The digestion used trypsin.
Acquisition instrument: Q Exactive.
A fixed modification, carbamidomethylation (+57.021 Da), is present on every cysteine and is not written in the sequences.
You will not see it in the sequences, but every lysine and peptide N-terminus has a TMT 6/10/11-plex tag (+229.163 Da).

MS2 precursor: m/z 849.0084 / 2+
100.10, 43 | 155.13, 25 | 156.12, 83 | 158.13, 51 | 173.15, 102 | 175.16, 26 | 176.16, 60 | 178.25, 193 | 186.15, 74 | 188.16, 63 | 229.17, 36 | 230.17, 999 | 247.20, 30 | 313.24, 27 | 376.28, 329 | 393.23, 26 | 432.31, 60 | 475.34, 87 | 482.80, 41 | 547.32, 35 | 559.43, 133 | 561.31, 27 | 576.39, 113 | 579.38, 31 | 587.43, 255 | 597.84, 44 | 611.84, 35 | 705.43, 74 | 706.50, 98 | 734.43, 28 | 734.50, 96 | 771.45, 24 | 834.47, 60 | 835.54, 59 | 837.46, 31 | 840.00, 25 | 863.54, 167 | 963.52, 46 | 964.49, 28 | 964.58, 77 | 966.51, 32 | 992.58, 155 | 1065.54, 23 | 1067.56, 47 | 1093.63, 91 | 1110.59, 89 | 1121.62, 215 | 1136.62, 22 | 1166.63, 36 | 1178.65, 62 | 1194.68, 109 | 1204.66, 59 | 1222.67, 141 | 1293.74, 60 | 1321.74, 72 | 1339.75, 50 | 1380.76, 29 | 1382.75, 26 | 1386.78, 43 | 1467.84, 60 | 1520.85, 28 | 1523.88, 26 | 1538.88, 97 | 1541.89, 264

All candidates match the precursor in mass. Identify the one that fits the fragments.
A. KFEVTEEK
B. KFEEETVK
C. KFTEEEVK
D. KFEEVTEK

Answer: B, KFEEETVK. Matched b and y ions per candidate: 8 for A, 16 for B, 14 for C and 10 for D.

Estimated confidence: almost certain
Matched peaks:
ion	m/z
cleaved tag	230.17
y1+	376.28
y2+	475.34
a1+	559.43
b5++	561.31
y3+	576.39
b1+	587.43
b6++	611.84
y4+	705.43
a2+	706.50
b2+	734.50
y5+	834.47
a3+	835.54
precursor-H2O++	840.00
b3+	863.54
y6+	963.52
a4+	964.58
b4+	992.58
a5+	1093.63
y7+	1110.59
b5+	1121.62
a6+	1194.68
b6-H2O+	1204.66
b6+	1222.67
a7+	1293.74
b7+	1321.74